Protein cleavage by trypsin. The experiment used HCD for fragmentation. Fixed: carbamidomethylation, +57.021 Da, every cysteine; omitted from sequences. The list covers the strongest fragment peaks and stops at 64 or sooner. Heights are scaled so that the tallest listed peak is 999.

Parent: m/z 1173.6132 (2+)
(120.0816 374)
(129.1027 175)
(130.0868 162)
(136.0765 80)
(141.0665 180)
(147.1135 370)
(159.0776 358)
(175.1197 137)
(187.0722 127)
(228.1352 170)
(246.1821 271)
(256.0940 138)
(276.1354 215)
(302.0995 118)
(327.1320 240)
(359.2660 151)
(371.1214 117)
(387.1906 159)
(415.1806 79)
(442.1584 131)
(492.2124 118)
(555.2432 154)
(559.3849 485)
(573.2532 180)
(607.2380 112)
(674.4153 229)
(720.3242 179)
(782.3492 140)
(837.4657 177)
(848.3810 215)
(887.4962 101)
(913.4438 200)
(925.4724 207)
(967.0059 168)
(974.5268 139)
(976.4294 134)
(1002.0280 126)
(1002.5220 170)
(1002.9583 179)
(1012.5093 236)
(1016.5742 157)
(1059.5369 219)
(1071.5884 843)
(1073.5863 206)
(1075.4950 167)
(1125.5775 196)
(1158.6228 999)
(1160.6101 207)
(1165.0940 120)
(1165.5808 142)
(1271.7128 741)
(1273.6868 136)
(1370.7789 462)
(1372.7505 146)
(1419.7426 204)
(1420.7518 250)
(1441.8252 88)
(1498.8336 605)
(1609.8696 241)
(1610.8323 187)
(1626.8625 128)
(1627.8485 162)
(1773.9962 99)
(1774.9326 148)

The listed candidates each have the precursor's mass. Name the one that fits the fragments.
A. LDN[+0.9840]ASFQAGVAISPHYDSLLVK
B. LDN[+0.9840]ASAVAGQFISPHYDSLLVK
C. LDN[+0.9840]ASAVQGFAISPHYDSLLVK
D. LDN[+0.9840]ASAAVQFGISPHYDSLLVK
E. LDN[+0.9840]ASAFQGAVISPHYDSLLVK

E fits best. A count of matched b and y ions gives 17 for A, 16 for B, 16 for C, 16 for D and 23 for E.

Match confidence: firm
Ion assignments: imm. F at 120.08, y1-H2O+ at 129.10, y1-NH3+ at 130.09, imm. Y at 136.08, internal AS-H2O at 141.07, y1+ at 147.11, internal AS at 159.08, internal N[+0.9840]A at 187.07, internal GAV at 228.14, y2+ at 246.18, internal FQ at 276.14, internal DN[+0.9840]A at 302.10, y3+ at 359.27, a4+ at 387.19, b4+ at 415.18, b6-H2O+ at 555.24, y5+ at 559.38, b6+ at 573.25, y6+ at 674.42, b7+ at 720.32, y7+ at 837.47, b8+ at 848.38, y16++ at 887.50, y8+ at 974.53, b10+ at 976.43, y19++ at 1002.03, y19++ iso1 at 1002.52, y20++ at 1059.54, y9+ at 1071.59, b11+ at 1075.50, y10+ at 1158.62, precursor-NH3++ at 1165.09, y11+ at 1271.71, y12+ at 1370.78, y13+ at 1441.83, y14+ at 1498.83, y15-NH3+ at 1609.87, y15+ at 1626.86